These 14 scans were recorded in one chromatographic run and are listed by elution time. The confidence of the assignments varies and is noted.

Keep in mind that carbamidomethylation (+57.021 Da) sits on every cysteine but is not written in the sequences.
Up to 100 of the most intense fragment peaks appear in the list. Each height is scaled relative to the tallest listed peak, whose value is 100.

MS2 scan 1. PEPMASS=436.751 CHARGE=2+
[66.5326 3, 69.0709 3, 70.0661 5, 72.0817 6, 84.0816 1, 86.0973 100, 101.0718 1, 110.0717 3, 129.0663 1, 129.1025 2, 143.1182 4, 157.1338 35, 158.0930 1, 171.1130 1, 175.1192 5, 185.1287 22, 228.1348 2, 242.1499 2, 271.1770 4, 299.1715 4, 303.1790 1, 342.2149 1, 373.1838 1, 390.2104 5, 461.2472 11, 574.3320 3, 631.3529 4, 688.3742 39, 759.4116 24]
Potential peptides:
- IAGGLASQR: 99%
Cleavages seen: 8 of 8; From protein: Periplasmic binding protein/LacI transcriptional regulator (Pden_1978, A1B3H6); Species: Paracoccus denitrificans; Residues the ladder does not order: none
Fragment assignments: y(1) 175.1192, y(2) 303.1790, y(3) 390.2104, y(4) 461.2472, y(5) 574.3320, y(6) 631.3529, y(7) 688.3742, y(8) 759.4116, b(2) 185.1287, b(3) 242.1499, b(4) 299.1715, y(1)-17 158.0930, y(3)-17 373.1838, a(2) 157.1338, a(4) 271.1770, AG internal 129.0663, GL-28 internal 143.1182, GL internal 171.1130, GGL internal 228.1348, imm. L/I 86.0973, imm. Q 101.0718

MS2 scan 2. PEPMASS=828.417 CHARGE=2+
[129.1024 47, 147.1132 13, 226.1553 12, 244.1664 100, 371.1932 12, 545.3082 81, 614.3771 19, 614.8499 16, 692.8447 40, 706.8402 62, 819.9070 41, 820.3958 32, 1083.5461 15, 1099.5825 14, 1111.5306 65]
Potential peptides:
- QAGTERPFSHPGFPK: 60%
Fragment assignments: y(1) 147.1132, y(2) 244.1664, y(5) 545.3082, b(10) 1111.5306, b(13)^2 706.8402, y(1)-18 129.1024, y(2)-18 226.1553, prec-17^2 819.9070

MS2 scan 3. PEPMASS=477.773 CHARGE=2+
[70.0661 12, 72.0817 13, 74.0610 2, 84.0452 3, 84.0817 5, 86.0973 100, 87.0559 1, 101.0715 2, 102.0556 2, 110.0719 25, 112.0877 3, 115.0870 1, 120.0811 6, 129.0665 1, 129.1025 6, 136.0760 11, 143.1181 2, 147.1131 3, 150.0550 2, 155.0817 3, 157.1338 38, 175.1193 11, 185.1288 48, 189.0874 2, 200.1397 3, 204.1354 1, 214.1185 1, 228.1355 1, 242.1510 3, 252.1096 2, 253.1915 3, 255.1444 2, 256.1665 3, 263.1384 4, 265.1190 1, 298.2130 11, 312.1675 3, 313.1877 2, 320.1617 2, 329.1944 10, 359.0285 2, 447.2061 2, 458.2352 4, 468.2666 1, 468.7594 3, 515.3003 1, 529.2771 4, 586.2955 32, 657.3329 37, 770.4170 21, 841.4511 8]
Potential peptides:
- LALAGAEGPR: 99%
Cleavages seen: 8 of 9; From protein: Uncharacterized protein (Pden_3092, A1B6M9); Species: Paracoccus denitrificans; Residues the ladder does not order: G8-P9
Fragment assignments: y(1) 175.1193, y(3) 329.1944, y(4) 458.2352, y(5) 529.2771, y(6) 586.2955, y(7) 657.3329, y(8) 770.4170, y(9) 841.4511, b(2) 185.1288, b(3) 298.2130, y(2)-17 255.1444, y(3)-17 312.1675, y(7)-18^2 320.1617, a(2) 157.1338, AG-28 internal 101.0715, AG internal 129.0665, GP internal 155.0817, LAG internal 242.1510, ALA internal 256.1665, ALAG internal 313.1877, imm. P 70.0661, imm. E-18 84.0452, imm. L/I 86.0973, imm. E 102.0556, imm. R-17 112.0877

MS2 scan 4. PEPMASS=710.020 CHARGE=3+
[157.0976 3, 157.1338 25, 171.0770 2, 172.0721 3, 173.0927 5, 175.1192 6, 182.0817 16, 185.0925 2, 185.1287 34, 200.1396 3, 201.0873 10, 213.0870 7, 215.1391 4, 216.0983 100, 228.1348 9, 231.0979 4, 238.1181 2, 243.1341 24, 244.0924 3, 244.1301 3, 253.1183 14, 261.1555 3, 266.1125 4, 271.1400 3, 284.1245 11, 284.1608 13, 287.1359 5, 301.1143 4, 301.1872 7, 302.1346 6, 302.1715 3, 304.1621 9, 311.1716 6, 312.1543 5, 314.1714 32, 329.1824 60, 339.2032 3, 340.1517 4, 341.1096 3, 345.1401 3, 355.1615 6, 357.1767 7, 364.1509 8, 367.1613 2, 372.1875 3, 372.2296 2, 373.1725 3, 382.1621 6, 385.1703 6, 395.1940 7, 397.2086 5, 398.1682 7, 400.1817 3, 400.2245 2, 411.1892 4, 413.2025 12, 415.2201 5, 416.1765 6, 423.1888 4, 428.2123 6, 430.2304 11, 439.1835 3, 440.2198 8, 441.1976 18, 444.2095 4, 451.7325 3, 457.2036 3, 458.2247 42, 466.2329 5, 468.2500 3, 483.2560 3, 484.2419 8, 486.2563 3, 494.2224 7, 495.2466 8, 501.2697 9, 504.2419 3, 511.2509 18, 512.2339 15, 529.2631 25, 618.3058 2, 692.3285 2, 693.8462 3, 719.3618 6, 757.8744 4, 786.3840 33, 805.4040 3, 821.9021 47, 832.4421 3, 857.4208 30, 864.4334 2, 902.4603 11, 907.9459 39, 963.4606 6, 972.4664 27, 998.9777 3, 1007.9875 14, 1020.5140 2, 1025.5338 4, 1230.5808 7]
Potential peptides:
- LAETAAGQRPCAPSTLAEER: 99%
Cleavages seen: 14 of 19; From protein: Hydroxyacylglutathione hydrolase (gloB, A1B8N5); Species: Paracoccus denitrificans; Residues the ladder does not order: P10-A12, S14-L16, A17-E18
Fragment assignments: y(1) 175.1192, y(2) 304.1621, y(4) 504.2419, y(7) 805.4040, y(8) 902.4603, y(8)^2 451.7325, y(11) 1230.5808, y(12)^2 693.8462, y(13)^2 757.8744, y(14)^2 786.3840, y(15)^2 821.9021, y(16)^2 857.4208, y(17)^2 907.9459, y(18)^2 972.4664, y(19)^2 1007.9875, b(2) 185.1287, b(3) 314.1714, b(4) 415.2201, b(5) 486.2563, y(2)-17 287.1359, y(3)-17 416.1765, y(18)-18^2 963.4606, y(19)-18^2 998.9777, b(4)-18 397.2086, b(5)-18 468.2500, a(2) 157.1338, TAA internal 244.1301, AET-18 internal 284.1245, STL-18 internal 284.1608, AET internal 302.1346, STL internal 302.1715, APST internal 357.1767, AETA internal 373.1725

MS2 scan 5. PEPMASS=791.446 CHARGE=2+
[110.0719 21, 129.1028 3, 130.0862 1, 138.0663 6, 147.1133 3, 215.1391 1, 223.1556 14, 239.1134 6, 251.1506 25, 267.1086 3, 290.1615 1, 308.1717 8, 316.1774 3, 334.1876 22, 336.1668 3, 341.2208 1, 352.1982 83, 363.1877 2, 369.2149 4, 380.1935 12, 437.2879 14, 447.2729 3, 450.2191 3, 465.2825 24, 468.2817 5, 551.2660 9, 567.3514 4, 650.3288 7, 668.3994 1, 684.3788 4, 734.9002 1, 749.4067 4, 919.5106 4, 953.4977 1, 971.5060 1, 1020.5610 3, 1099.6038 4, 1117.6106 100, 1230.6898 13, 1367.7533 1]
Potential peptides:
- ITHLPTGIVVTSSEK: 99%
Cleavages seen: 12 of 14; Residues the ladder does not order: G7-I8, S13-E14
Fragment assignments: y(1) 147.1133, y(3) 363.1877, y(4) 450.2191, y(5) 551.2660, y(6) 650.3288, y(7) 749.4067, y(9) 919.5106, y(10) 1020.5610, y(11) 1117.6106, y(12) 1230.6898, y(13) 1367.7533, y(13)^2 684.3788, y(14)^2 734.9002, b(2) 215.1391, b(3) 352.1982, b(4) 465.2825, y(1)-18 129.1028, y(1)-17 130.0862, y(11)-18 1099.6038, b(3)-18 334.1876, b(4)-18 447.2729, a(4) 437.2879, HL-28 internal 223.1556, TH internal 239.1134, HL internal 251.1506, LPTG internal 369.2149, PTGIV internal 468.2817, PTGIVV internal 567.3514, imm. H 110.0719

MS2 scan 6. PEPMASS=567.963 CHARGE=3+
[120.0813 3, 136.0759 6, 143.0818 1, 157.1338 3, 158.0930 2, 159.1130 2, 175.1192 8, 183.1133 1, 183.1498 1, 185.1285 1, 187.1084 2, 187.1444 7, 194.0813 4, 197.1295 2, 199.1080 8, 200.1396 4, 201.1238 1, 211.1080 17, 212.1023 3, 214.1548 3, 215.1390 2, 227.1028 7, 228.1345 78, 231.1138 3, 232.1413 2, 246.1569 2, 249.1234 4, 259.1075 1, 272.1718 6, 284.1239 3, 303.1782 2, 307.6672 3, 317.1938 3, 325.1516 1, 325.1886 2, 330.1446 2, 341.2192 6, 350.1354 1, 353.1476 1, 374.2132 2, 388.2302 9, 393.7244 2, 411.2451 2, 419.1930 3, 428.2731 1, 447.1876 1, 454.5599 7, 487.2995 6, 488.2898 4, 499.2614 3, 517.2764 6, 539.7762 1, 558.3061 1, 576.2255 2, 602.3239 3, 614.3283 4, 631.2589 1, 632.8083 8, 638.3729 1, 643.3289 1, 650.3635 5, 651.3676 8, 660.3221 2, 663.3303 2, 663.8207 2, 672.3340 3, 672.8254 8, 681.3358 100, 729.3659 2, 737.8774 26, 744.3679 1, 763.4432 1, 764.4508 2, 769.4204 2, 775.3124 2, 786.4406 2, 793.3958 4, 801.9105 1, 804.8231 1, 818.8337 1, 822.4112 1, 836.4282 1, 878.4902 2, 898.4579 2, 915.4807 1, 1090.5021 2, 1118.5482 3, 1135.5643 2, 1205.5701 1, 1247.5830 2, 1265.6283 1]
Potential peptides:
- VQIPEGYEMQVRPR: 99%
Cleavages seen: 11 of 13; From protein: Deoxyuridine 5'-triphosphate nucleotidohydrolase (dut, A1B3E5); Species: Paracoccus denitrificans; Residues the ladder does not order: M9-V11
Fragment assignments: y(1) 175.1192, y(2) 272.1718, y(3) 428.2731, y(6) 786.4406, y(6)^2 393.7244, y(7) 915.4807, y(8)^2 539.7762, y(9) 1135.5643, y(10)^2 632.8083, y(11)^2 681.3358, y(11)^3 454.5599, y(12)^2 737.8774, y(13)^2 801.9105, b(2) 228.1345, b(3) 341.2192, y(1)-17 158.0930, y(3)-17 411.2451, y(5)-17 638.3729, y(6)-17 769.4204, y(7)-17 898.4579, y(9)-17 1118.5482, y(10)-17 1247.5830, y(11)-18^2 672.3340, y(11)-17^2 672.8254, y(12)-17^2 729.3659, y(13)-17^2 793.3958, b(2)-17 211.1080, a(2) 200.1396, PE-28 internal 199.1080, PE internal 227.1028, PEG internal 284.1239, EGY internal 350.1354, PEGY internal 447.1876, imm. Y 136.0759

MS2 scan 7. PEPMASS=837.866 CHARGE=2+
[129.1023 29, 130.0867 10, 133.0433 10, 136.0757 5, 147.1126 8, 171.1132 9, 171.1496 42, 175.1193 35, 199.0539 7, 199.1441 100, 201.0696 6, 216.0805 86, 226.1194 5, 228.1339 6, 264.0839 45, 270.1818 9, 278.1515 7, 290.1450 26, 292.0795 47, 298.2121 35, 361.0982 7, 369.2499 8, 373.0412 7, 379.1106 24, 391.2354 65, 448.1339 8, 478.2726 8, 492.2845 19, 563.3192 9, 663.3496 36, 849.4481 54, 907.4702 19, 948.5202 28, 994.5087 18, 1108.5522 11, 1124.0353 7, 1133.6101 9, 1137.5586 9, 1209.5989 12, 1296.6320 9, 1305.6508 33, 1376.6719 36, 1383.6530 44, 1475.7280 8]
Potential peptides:
- CMSSTNSACLATPFK: 99%
Cleavages seen: 10 of 14; From protein: 3-oxoacyl-[acyl-carrier-protein] synthase 1 (Pden_1650, A1B2K3); Species: Paracoccus denitrificans; Residues the ladder does not order: C1-M2, A8-L10, P13-F14
Fragment assignments: y(1) 147.1126, y(3) 391.2354, y(4) 492.2845, y(5) 563.3192, y(8) 907.4702, y(9) 994.5087, y(10) 1108.5522, y(11) 1209.5989, y(12) 1296.6320, y(13) 1383.6530, b(2) 292.0795, b(3) 379.1106, y(1)-18 129.1023, y(1)-17 130.0867, b(3)-18 361.0982, b(4)-18 448.1339, a(1) 133.0433, a(2) 264.0839

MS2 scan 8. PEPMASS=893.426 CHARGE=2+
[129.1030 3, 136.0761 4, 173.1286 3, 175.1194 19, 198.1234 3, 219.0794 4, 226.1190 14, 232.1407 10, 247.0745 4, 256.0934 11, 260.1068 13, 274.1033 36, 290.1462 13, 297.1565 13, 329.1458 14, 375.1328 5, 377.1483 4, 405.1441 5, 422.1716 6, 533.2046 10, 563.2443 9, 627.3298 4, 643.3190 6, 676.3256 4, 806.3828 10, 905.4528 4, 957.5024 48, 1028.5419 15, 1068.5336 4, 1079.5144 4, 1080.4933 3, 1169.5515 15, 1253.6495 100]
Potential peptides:
- ASDMQPQAPALLSADDR: 99%
Cleavages seen: 9 of 16; From protein: Uncharacterized protein (Pden_2135, A1B3Y3); Species: Paracoccus denitrificans; Residues the ladder does not order: A1-D3, P6-Q7, P9-L11, S13-D15
Fragment assignments: y(1) 175.1194, y(2) 290.1462, y(5) 563.2443, y(6) 676.3256, y(9) 957.5024, y(10) 1028.5419, y(12) 1253.6495, y(12)^2 627.3298, b(3) 274.1033, b(4) 405.1441, b(5) 533.2046, b(3)-18 256.0934, a(4) 377.1483, QP-28 internal 198.1234, DM-28 internal 219.0794, QP internal 226.1190, DM internal 247.0745, MQ internal 260.1068, PQA internal 297.1565, DMQ internal 375.1328

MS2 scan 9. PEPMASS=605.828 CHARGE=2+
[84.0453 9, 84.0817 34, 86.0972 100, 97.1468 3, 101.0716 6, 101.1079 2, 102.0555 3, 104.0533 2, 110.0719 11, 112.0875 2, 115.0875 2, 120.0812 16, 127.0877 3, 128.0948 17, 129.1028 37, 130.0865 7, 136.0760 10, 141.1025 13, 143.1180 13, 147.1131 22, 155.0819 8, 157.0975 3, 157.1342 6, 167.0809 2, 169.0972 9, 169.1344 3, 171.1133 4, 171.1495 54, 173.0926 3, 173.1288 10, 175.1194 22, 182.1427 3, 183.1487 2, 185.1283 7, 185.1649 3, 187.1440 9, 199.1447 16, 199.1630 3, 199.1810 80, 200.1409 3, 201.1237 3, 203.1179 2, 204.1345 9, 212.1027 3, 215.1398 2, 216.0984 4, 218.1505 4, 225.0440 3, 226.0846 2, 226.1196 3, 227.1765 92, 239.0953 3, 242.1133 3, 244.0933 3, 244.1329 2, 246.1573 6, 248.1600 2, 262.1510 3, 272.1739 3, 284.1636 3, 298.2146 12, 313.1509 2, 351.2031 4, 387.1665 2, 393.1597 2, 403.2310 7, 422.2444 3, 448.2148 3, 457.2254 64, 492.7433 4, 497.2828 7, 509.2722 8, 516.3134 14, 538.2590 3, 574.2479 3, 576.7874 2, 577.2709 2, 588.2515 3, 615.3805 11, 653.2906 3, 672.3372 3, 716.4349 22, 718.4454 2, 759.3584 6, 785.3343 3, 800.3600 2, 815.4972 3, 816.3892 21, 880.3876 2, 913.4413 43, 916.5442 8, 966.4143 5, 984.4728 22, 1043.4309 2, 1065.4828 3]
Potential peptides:
- LLAPGSYSAFGK: 99%
Cleavages seen: 9 of 11; From protein: Cobalamin synthesis protein, P47K (Pden_1331, A1B1P2); Species: Paracoccus denitrificans; Residues the ladder does not order: G5-S6
Fragment assignments: y(1) 147.1131, y(2) 204.1345, y(3) 351.2031, y(4) 422.2444, y(5) 509.2722, y(6) 672.3372, y(8) 816.3892, y(9) 913.4413, y(9)^2 457.2254, y(10) 984.4728, y(10)^2 492.7433, b(2) 227.1765, b(3) 298.2146, y(1)-18 129.1028, y(1)-17 130.0865, y(9)-18^2 448.2148, a(2) 199.1810, PG-28 internal 127.0877, AP-28 internal 141.1025, PG internal 155.0819, LA-28 internal 157.1342, AP internal 169.0972, LA internal 185.1283, APG internal 226.1196, PGS internal 242.1133, APGS internal 313.1509, imm. K-17 84.0817, imm. L/I 86.0972, imm. K 101.1079, imm. F 120.0812, imm. Y 136.0760
Probable co-eluting peptide: VVSDKNEQTVTVLVER, 3+, precursor 606.00. Ions: y(1) 175.1194, b(2) 199.1447, y(3) 403.2310, y(4) 516.3134, y(5) 615.3805, y(6) 716.4349, y(7) 815.4972, y(8) 916.5442

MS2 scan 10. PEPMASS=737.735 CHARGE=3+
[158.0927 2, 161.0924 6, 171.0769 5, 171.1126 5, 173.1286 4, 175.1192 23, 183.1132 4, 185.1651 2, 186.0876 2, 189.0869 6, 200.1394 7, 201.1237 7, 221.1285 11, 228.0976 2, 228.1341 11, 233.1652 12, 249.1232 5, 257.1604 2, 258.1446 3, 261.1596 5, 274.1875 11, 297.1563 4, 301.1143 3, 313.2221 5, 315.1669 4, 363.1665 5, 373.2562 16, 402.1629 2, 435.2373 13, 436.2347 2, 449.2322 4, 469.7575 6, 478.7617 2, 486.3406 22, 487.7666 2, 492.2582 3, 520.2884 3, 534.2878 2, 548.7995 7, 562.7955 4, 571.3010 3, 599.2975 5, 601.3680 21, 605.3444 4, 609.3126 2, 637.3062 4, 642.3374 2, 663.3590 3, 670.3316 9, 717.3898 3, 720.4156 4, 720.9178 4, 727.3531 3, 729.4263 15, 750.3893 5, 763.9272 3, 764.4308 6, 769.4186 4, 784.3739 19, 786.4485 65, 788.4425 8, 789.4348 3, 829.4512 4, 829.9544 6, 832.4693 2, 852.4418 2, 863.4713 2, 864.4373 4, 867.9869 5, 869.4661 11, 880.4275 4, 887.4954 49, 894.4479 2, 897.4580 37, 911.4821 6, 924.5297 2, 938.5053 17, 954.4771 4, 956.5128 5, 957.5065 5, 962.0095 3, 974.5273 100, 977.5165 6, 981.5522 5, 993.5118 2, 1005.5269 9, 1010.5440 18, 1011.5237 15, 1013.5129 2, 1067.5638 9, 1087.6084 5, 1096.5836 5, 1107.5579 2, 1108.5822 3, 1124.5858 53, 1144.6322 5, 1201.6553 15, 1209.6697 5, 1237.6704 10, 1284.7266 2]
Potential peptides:
- FLSNHAGGILGGISTGQDIVVR: 99%
Cleavages seen: 18 of 21; From protein: Chorismate synthase (aroC, A1BA52); Species: Paracoccus denitrificans; Residues the ladder does not order: F1-L2, S3-H5
Fragment assignments: y(1) 175.1192, y(2) 274.1875, y(3) 373.2562, y(4) 486.3406, y(5) 601.3680, y(6) 729.4263, y(7) 786.4485, y(8) 887.4954, y(9) 974.5273, y(9)^2 487.7666, y(10) 1087.6084, y(11) 1144.6322, y(12) 1201.6553, b(2) 261.1596, b(5) 599.2975, b(6) 670.3316, b(7) 727.3531, b(8) 784.3739, b(9) 897.4580, b(9)^2 449.2322, b(10) 1010.5440, b(11) 1067.5638, b(11)^2 534.2878, b(12) 1124.5858, b(12)^2 562.7955, b(13) 1237.6704, y(1)-17 158.0927, y(2)-17 257.1604, y(7)-17 769.4186, y(9)-18 956.5128, y(9)-17 957.5065, y(9)-18^2 478.7617, b(9)-17 880.4275, b(10)-17 993.5118, b(12)-17 1107.5579, a(2) 233.1652, a(5) 571.3010, a(6) 642.3374, a(9) 869.4661, a(12) 1096.5836, a(13) 1209.6697, ST-28 internal 161.0924, ST-18 internal 171.0769, GI internal 171.1126, LS-28 internal 173.1286, LS-18 internal 183.1132, GQ internal 186.0876, ST internal 189.0869, LS internal 201.1237, GGI internal 228.1341, GIS internal 258.1446, LSN-18 internal 297.1563, GQD internal 301.1143, LSN internal 315.1669, TGQD internal 402.1629

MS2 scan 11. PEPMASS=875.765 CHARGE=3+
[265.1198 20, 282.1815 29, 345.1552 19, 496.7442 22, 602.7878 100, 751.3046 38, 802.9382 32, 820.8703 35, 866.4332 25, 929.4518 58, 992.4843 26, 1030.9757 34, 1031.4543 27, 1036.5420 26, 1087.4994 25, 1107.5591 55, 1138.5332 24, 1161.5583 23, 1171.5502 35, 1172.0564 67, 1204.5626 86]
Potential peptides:
- LGIPAICIFPHSDPDLKTEGCER: 90%
Cleavages seen: 7 of 22; From protein: Delta-aminolevulinic acid dehydratase (Pden_3809, A1B8N1); Species: Paracoccus denitrificans; Residues the ladder does not order: L1-I3, P4-A5, I6-F9, P10-D13, P14-D15, L16-K17, T18-C21, E22-R23
Fragment assignments: y(6) 751.3046, y(8) 992.4843, y(8)^2 496.7442, y(10) 1204.5626, y(10)^2 602.7878, y(14)^2 820.8703, y(18)^2 1087.4994, y(20)^2 1171.5502, b(21)^2 1161.5583, IPA internal 282.1815, y(20)^2+i 1172.0564

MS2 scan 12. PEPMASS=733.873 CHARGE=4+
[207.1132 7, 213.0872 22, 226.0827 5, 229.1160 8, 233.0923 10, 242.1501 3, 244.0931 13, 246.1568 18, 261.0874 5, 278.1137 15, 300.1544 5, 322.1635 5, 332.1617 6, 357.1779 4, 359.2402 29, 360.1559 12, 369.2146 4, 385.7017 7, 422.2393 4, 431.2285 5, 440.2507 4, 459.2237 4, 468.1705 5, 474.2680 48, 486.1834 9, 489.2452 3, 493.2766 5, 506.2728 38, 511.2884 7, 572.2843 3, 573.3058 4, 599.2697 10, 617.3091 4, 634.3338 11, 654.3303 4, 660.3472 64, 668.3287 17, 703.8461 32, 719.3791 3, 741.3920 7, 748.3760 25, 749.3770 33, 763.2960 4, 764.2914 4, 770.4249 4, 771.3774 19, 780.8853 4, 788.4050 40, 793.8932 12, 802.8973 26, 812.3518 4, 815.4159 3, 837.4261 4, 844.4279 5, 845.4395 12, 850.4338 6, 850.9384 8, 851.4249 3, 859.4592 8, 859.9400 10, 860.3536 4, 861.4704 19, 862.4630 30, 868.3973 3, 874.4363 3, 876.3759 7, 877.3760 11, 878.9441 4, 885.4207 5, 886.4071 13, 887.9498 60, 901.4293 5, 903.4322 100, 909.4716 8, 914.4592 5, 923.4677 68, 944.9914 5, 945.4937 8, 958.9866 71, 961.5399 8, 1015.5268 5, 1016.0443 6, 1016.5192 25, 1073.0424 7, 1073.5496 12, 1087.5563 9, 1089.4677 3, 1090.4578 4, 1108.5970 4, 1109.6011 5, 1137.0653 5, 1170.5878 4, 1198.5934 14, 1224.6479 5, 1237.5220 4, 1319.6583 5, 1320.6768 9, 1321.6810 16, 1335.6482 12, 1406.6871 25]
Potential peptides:
- AGLIDRDCPTVHAPTIGAAIDQWDIAR: 99%
Cleavages seen: 16 of 26; From protein: Dihydroxy-acid dehydratase (ilvD, A1B673); Species: Paracoccus denitrificans; Residues the ladder does not order: A1-L3, I4-D7, P9-V11, P14-T15, I16-G17, A26-R27
Fragment assignments: y(2) 246.1568, y(3) 359.2402, y(4) 474.2680, y(5) 660.3472, y(6) 788.4050, y(7) 903.4322, y(8) 1016.5192, y(9) 1087.5563, b(3) 242.1501, b(7) 741.3920, b(8) 901.4293, b(11) 1198.5934, b(12) 1335.6482, b(12)^2 668.3287, b(13) 1406.6871, b(13)^2 703.8461, b(15)^2 802.8973, b(17)^2 887.9498, b(18)^2 923.4677, b(19)^2 958.9866, b(20)^2 1015.5268, b(21)^2 1073.0424, b(22)^2 1137.0653, y(5)-17^2 322.1635, y(6)-17 771.3774, y(6)-18^2 385.7017, y(7)-18 885.4207, y(7)-17 886.4071, b(15)-18^2 793.8932, b(16)-18^2 850.4338, b(17)-18^2 878.9441, b(18)-18^2 914.4592, a(11) 1170.5878, DQ internal 244.0931, AID internal 300.1544, IDQ internal 357.1779, PTIG internal 369.2146, PTIGA internal 440.2507, PTIGAA internal 511.2884, b(16)-18^2+i 850.9384, b(21)^2+i 1073.5496
Probable co-eluting peptide: YNPDGSEIPDFVLNQPAYR, 3+, precursor 732.35. Ions: b(2) 278.1137, y(4) 506.2728, y(5) 634.3338, y(6) 748.3760, b(8) 876.3759

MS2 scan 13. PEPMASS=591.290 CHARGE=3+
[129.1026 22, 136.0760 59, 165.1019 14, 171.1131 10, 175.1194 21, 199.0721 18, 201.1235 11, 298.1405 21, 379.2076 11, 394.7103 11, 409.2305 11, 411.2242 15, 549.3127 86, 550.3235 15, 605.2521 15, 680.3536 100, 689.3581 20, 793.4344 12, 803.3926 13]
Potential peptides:
- ESVIFCDQIMGLGFR: 90%
Cleavages seen: 5 of 14; From protein: DNA-directed RNA polymerase subunit beta' (rpoC, A1B017); Species: Paracoccus denitrificans; Residues the ladder does not order: E1-Q8, G11-L12, G13-F14
Fragment assignments: y(1) 175.1194, y(3) 379.2076, y(5) 549.3127, y(6) 680.3536, y(7) 793.4344, b(2)-18 199.0721, b(3)-18 298.1405, b(4)-18 411.2242, GL internal 171.1131

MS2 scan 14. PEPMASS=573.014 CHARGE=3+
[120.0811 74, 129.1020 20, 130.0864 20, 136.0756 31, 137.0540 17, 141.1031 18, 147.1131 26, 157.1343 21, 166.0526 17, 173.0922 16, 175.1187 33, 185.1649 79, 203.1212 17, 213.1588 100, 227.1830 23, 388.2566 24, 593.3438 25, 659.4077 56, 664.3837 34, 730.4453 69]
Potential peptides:
- IVVLTGYGAIATAVAAVK: 90%
Cleavages seen: 5 of 17; From protein: Photosynthetic apparatus regulatory protein RegA (Pden_2781, A1B5S1); Species: Paracoccus denitrificans; Residues the ladder does not order: I1-V2, V3-I10, T12-V14, A15-V17
Fragment assignments: y(1) 147.1131, y(4) 388.2566, y(7) 659.4077, y(8) 730.4453, b(2) 213.1588, y(1)-18 129.1020, y(1)-17 130.0864, a(2) 185.1649, AT internal 173.0922, imm. Y 136.0756

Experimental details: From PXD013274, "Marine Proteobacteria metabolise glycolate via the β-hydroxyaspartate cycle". Species of origin: Paracoccus denitrificans PD1222. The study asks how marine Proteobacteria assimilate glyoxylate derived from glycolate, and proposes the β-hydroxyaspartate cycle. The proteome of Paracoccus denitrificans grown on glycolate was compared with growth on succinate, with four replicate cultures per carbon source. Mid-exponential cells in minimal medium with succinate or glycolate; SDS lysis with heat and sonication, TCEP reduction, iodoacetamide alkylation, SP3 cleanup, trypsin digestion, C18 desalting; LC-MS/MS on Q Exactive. Recorded for this sample: strain: PD1222; material: cells; time: mid-exponential phase; extract: SDS lysate, tryptic peptides (SP3). The peptides come from proteins digested with trypsin. The peptides were measured on Q Exactive.